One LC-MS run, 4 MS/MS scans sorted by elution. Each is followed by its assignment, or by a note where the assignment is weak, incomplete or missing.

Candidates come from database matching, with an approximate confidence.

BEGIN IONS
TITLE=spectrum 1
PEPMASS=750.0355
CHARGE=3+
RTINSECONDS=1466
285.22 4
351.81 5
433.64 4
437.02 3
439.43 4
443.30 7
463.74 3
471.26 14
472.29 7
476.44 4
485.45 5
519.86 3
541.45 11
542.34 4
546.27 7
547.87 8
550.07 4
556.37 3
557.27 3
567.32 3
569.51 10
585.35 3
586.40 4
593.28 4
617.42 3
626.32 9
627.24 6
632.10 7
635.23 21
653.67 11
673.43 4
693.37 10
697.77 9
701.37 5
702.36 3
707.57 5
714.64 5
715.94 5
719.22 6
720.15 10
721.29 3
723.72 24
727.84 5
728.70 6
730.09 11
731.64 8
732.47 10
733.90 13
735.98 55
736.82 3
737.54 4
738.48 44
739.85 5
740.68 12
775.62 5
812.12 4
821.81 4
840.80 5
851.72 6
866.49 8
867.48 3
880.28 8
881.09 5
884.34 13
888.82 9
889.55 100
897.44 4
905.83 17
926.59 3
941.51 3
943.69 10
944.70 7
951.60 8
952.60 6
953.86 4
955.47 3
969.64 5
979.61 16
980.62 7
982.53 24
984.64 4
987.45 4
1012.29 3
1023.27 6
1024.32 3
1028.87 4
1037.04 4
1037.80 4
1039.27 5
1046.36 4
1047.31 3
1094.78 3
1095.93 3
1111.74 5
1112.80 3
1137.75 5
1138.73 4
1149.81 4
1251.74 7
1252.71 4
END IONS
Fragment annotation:
  979.61 y8
  569.51 y10²⁺
  653.67 y12²⁺
  626.32 b13-H2O²⁺
  635.23 b13²⁺ or y5-NH3
  980.62 y8 13C
Interpretation: GVRDEEEGAAPTGVVETTM[+15.9949]KR 0.98

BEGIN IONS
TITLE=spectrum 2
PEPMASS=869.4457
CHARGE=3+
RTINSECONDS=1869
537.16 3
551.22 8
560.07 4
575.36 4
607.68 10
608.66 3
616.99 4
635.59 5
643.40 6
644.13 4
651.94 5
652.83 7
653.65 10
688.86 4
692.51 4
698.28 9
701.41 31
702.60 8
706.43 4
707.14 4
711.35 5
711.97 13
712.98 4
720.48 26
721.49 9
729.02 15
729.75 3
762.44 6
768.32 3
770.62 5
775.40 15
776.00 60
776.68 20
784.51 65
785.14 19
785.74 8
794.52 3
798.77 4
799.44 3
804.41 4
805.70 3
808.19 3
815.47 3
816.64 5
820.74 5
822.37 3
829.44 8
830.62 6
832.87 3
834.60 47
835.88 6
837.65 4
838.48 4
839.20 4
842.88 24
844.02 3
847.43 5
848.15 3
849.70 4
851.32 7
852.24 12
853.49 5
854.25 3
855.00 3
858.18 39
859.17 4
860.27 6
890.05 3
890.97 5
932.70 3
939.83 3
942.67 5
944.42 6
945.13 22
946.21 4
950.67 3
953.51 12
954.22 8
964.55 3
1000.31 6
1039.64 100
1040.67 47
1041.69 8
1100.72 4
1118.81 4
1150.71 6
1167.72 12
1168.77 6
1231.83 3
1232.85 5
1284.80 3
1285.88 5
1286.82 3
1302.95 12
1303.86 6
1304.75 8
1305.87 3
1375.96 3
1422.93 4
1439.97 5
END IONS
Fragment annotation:
  701.41 y7
  829.44 y8
  1039.64 y10
  1167.72 y11
  1304.75 y12
  804.41 b7
  651.94 b12²⁺
  720.48 b13²⁺
  784.51 b14²⁺
  953.51 b17²⁺
  775.40 b14-H2O²⁺
  702.60 y7 13C
  1040.67 y10 13C
  1168.77 y11 13C
  1305.87 y12 13C
Interpretation: QGHREPVQGEIAHQPLQPTGPSSR 0.90

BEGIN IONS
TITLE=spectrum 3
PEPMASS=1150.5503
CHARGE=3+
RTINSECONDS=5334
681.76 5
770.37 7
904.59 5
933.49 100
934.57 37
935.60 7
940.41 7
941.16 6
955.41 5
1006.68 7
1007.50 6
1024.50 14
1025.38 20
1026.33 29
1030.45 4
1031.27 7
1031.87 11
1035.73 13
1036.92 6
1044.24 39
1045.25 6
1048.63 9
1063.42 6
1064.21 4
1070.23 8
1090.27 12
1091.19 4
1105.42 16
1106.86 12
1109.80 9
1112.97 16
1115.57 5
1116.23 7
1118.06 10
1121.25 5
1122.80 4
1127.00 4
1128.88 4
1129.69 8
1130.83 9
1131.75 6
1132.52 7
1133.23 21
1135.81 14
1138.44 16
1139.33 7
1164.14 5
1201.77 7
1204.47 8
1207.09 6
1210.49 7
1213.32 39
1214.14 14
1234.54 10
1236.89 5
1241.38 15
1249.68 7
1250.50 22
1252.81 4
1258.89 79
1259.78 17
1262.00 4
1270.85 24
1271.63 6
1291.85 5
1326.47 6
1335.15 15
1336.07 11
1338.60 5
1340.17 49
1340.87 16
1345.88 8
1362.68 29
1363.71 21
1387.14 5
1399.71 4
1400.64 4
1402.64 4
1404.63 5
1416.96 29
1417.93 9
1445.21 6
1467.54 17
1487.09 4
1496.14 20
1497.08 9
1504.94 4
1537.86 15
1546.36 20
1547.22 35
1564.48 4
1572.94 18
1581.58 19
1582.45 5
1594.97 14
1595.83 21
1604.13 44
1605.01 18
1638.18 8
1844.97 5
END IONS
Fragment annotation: none made
Interpretation: unidentified

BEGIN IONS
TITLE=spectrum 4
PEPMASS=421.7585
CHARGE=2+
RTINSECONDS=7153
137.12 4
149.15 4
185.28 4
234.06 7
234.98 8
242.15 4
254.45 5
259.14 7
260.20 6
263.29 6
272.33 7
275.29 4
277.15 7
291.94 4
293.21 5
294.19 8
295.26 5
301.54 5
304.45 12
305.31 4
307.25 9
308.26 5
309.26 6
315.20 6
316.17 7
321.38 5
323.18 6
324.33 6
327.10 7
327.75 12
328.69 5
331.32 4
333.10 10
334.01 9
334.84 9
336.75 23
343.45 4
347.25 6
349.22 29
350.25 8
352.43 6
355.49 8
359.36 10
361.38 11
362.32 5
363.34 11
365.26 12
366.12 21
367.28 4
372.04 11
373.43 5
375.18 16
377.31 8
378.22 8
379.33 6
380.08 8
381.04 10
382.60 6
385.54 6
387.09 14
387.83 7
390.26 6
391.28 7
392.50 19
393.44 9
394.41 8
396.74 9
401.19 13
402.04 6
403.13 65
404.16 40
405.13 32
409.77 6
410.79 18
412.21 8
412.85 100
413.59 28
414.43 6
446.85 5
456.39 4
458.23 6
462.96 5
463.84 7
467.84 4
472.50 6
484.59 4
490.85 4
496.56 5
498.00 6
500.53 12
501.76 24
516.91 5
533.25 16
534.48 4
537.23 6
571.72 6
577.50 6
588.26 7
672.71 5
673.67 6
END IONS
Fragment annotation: none made
Interpretation: not identified

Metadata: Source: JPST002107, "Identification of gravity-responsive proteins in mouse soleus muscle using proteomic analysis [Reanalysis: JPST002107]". This sample is of Mus musculus origin. Proteins were cut into peptides with trypsin. Measured on LTQ Orbitrap Elite (CID). Expect fragment mass errors of up to 0.5 m/z.